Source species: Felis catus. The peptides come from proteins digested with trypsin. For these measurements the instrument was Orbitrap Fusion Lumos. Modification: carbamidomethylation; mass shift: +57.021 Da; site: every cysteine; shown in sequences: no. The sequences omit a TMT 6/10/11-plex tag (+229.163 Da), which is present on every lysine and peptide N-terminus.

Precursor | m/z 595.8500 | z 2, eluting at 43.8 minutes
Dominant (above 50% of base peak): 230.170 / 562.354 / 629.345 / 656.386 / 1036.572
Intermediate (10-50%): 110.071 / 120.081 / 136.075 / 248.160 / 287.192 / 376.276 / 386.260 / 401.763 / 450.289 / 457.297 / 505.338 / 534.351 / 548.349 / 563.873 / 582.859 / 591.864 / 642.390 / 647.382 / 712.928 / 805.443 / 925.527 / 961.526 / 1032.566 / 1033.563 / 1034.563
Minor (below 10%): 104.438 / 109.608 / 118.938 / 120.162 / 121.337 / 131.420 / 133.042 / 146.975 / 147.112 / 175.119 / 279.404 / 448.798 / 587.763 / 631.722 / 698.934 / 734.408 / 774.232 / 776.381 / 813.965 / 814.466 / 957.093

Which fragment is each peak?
{"376.276": "y1 +K", "562.354": "y2 +W", "734.408": "y4 +GD", "805.443": "y5 +A", "287.192": "b1 +G", "386.260": "b2 +V", "457.297": "b3 +A", "629.345": "b5 +GD", "230.170": "whole tag"}

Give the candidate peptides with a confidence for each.
GVAGDWK
Confidence: 95%